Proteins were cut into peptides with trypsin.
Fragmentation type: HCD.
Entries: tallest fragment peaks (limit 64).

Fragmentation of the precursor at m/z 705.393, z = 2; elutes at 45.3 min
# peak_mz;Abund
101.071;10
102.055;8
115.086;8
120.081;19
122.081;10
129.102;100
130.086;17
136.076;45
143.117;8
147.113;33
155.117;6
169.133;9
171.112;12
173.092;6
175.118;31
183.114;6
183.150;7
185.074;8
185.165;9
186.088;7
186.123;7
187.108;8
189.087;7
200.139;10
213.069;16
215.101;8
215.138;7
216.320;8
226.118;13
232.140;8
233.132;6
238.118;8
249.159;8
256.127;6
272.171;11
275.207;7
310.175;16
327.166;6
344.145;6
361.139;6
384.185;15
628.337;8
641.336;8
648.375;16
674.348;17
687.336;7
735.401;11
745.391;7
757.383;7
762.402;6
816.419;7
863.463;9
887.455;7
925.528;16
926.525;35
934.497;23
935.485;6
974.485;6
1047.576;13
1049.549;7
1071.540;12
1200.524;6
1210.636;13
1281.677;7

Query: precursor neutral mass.
1408.771 Da = 2 × (m/z − 1.00728).

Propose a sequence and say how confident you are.
1. KAYLAQSPQLYK (prob. 99%)

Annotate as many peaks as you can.
- imm. Q, 101.071
- y1-H2O, 129.102
- y1-NH3, 130.086
- imm. Y, 136.076
- y1, 147.113
- b2-NH3, 183.114
- b2, 200.139
- y2, 310.175
- int(AQSP), 384.185
- y11++, 641.336
- y5, 648.375
- y6, 735.401
- b7-NH3, 745.391
- b7, 762.402
- y7, 863.463
- y8, 934.497
- y9, 1047.576
- y10, 1210.636
- y11, 1281.677

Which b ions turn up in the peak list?
b2 and b7.

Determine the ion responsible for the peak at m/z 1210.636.
m/z 1210.636 is identified as y10, representing the last 10 residues (YLAQSPQLYK), charge 1+.